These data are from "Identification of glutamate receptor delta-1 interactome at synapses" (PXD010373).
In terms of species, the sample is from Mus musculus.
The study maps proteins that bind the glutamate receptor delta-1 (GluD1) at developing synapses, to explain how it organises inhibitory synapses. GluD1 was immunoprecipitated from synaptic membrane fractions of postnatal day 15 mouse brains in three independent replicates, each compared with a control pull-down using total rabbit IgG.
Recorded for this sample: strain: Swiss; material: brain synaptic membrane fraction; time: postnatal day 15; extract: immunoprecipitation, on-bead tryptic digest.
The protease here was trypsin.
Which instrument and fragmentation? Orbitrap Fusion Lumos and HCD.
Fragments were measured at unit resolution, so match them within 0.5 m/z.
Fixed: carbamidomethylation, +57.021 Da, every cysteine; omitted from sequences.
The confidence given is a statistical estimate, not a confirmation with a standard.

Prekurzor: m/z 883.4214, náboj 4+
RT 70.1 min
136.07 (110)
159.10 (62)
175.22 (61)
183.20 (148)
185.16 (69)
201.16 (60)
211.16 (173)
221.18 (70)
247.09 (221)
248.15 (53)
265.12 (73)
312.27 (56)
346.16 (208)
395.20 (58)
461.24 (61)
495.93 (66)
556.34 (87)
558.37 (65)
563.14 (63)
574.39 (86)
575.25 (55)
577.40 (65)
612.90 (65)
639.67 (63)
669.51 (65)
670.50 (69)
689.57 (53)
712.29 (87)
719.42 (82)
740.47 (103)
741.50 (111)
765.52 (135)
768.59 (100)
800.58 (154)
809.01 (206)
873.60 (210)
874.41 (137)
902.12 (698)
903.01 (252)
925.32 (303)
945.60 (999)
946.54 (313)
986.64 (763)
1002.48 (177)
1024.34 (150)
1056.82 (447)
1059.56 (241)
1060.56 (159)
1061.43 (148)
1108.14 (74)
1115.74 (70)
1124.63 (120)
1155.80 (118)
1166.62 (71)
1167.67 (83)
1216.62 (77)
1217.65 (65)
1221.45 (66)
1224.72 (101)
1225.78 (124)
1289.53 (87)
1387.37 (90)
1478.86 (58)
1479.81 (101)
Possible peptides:
#1 YTVPLPSPVQDSEN[Deamidated]LSGESGSFYEGTDDKVRR - 75%
Measured neutral mass: 3529.656 Da
Peak labels: {"immonium Y": 136.07, "y1": 175.22, "b2-H2O": 247.09, "b2": 265.12, "b3-H2O": 346.16, "b4": 461.24, "b5-H2O": 556.34, "y4": 558.37, "b5": 574.39, "b7-H2O": 740.47, "y13++": 765.52, "y14++": 809.01, "y15++": 873.60, "y16++": 902.12, "y25+++": 925.32, "y17++": 945.60, "y27+++": 986.64, "y18++": 1002.48, "y28+++": 1024.34, "y29+++": 1056.82, "y19++": 1059.56, "y21++": 1167.67, "y10-NH3": 1221.45, "y23++": 1289.53, "y25++": 1387.37}